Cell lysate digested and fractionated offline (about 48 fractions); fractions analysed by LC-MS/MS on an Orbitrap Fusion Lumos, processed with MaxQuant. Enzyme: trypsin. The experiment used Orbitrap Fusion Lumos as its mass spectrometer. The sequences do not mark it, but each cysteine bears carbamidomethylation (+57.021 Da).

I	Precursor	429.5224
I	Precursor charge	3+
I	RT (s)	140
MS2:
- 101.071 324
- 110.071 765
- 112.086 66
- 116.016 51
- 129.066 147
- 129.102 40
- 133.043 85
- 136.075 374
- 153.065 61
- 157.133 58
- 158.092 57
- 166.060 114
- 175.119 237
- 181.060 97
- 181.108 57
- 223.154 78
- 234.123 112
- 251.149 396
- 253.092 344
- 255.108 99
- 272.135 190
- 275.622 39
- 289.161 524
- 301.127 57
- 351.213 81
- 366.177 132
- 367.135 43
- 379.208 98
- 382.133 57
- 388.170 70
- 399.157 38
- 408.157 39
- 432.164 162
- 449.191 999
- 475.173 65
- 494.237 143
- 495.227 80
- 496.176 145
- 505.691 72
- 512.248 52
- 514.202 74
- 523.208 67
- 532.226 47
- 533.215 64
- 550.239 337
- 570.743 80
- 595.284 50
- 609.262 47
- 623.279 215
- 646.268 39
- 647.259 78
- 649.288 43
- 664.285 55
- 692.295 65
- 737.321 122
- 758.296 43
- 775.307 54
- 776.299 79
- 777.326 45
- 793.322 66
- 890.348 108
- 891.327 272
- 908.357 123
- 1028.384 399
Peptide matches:
- GALHDENTCNR	almost certain
Modifications: only the fixed ones
Elemental formula: C49H79N19O20S
Calculated monoisotopic mass: 1285.5469 Da
Explained intensity: 80%
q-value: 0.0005
Interpreted peaks: [(175.119, "y1"), (289.161, "y2"), (449.191, "y3"), (550.239, "y4"), (275.622, "y4(2+)"), (664.285, "y5"), (793.322, "y6"), (908.357, "y7"), (523.208, "y8(2+)"), (129.066, "b2"), (379.208, "b4"), (494.237, "b5"), (623.279, "b6"), (737.321, "b7"), (158.092, "y1-17"), (272.135, "y2-17"), (432.164, "y3-17"), (532.226, "y4-18"), (533.215, "y4-17"), (646.268, "y5-18"), (647.259, "y5-17"), (775.307, "y6-18"), (776.299, "y6-17"), (890.348, "y7-18"), (891.327, "y7-17"), (1028.384, "y8-17"), (514.202, "y8-18(2+)"), (570.743, "y9-18(2+)"), (101.071, "a2"), (351.213, "a4"), (595.284, "a6"), (223.154, "internal LH-28"), (251.149, "internal LH"), (253.092, "internal HD"), (366.177, "internal LHD"), (382.133, "internal HDE"), (496.176, "internal HDEN"), (110.071, "imm H"), (112.086, "imm R-17"), (133.043, "imm C(cam)")]